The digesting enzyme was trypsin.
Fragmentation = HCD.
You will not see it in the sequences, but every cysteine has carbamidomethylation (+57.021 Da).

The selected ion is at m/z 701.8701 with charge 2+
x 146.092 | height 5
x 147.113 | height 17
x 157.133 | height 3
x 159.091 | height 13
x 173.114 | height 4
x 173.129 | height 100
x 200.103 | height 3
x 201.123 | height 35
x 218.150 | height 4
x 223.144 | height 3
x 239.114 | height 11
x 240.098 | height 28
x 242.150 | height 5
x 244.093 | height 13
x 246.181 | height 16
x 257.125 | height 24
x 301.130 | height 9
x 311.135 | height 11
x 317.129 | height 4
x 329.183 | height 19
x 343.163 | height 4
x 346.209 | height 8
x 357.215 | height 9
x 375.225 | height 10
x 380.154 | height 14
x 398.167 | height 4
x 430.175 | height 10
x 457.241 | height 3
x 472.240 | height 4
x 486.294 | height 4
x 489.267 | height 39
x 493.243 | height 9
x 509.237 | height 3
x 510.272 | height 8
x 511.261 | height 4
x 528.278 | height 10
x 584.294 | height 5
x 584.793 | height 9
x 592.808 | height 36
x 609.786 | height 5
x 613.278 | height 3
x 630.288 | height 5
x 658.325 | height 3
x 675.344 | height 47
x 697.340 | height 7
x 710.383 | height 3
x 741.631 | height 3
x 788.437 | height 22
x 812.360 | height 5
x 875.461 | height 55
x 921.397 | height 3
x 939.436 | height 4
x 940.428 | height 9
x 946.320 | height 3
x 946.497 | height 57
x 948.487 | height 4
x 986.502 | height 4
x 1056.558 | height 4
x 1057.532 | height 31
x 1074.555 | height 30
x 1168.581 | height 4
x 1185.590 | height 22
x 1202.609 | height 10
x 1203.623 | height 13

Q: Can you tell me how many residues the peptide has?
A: A total of 12 residues.

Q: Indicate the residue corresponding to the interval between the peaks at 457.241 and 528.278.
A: Gap of 71.037 observed, consistent with residue mass 71.037 for alanine (A).

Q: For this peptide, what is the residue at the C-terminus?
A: That is lysine (K).

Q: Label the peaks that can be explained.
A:
173.129,a2
946.497,y8
875.461,y7
675.344,y5
489.267,y4
592.808,y10-H2O 2+
201.123,b2
1057.532,y9-NH3
1074.555,y9
257.125,internal-QQ
1185.590,y10-NH3
788.437,y6
329.183,b3
147.113,y1
246.181,y2
159.091,immonium W
1203.623,y10 M+1
244.093,internal-NE
1202.609,y10
430.175,internal-WNE
528.278,b5
375.225,y3
357.215,y3-H2O
301.130,internal-WN
510.272,b5-H2O
242.150,internal-LQ
472.240,y4-NH3
1056.558,y9-H2O
343.163,internal-NEV
710.383,b7-H2O
457.241,b4
200.103,internal-QA
658.325,y5-NH3

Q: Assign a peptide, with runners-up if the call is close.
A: SLQQASLWNEVK
P(correct): 99%
Close rivals: none

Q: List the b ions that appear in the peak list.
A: b2, b3, b4 and b5.

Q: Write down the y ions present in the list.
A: y1, y2, y3, y4, y5, y6, y7, y8, y9 and y10.